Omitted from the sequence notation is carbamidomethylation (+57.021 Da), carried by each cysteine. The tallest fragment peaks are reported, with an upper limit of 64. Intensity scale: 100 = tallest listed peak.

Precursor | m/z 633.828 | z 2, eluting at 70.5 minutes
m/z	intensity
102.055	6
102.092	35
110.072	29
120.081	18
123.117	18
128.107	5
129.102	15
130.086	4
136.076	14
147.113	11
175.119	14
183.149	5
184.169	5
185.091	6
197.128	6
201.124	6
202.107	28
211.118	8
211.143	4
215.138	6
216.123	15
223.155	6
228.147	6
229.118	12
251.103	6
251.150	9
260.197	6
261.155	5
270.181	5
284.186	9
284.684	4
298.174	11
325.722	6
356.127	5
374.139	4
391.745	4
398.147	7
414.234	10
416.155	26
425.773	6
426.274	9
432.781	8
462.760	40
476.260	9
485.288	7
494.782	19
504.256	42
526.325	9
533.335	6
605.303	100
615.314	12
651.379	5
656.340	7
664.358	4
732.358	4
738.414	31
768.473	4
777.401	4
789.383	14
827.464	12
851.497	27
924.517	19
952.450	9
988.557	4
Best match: DYHLSYLSLR
Estimated confidence: firm, 99%
Runners-up: -
Modifications: none | Elemental formula: C58H87N15O17 | Theoretical neutral mass: 1265.6404 Da | Matched intensity: 22% | Bonds covered: 5 of 9 | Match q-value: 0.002 | Order not fixed by the main ion series: D1-Y2, Y6-L9
Interpreted peaks: 175.119 = y(1), 651.379 = y(5), 738.414 = y(6), 851.497 = y(7), 988.557 = y(8), 494.782 = y(8)++, 416.155 = b(3), 398.147 = b(3)-H2O, 251.103 = a(2), 110.072 = H immonium, 136.076 = Y immonium

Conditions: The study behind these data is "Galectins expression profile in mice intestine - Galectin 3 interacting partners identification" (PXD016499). Sampled organism(s): Mus musculus. Digestion of the proteins employed trypsin. Fragmentation was carried out by HCD.